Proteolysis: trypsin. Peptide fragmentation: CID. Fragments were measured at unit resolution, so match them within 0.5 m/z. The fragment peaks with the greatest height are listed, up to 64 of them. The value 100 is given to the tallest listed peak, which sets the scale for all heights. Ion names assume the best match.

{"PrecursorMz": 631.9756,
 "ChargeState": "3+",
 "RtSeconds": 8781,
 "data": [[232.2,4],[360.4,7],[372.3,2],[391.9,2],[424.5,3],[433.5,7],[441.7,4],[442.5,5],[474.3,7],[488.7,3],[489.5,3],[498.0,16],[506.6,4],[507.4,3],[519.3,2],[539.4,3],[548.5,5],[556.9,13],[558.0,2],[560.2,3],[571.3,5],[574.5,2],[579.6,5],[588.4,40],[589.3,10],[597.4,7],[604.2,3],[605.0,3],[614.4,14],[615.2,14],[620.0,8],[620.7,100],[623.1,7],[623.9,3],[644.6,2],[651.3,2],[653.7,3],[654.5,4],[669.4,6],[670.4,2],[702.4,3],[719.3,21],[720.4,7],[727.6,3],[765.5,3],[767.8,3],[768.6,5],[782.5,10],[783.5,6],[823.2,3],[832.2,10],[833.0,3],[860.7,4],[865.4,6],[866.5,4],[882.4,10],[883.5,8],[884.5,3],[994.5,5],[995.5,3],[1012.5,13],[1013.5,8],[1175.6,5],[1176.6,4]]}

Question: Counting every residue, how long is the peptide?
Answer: Peptide length = 16 residues.

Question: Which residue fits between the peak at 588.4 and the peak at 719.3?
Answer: Difference 130.9, in line with methionine (M) (residue mass 131.0).

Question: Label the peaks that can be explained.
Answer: 232.2 -> y2 +GR, 474.3 -> y4 +NQ, 588.4 -> y5 +N, 719.3 -> y6 +M, 882.4 -> y7 +Y, 556.9 -> y9²⁺ +TE, 669.4 -> b6, 782.5 -> b7 +L, 1012.5 -> b9 +TE, 1175.6 -> b10 +Y, 832.2 -> b14²⁺, 571.3 -> y5-NH3, 765.5 -> b7-NH3, 498.0 -> b9-H2O²⁺ or y8-NH3²⁺, 589.3 -> y5 13C, 670.4 -> b6 13C, 720.4 -> y6 13C, 783.5 -> b7 13C, 1013.5 -> b9 13C, 1176.6 -> b10 13C

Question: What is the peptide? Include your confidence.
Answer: QALQDLLTEYMNNQGR
Confidence: 99%

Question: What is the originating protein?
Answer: Catenin alpha-2 (CGI_10024442, K1QV87), residues 340 to 355 (not unique: other genes encoding it, 2).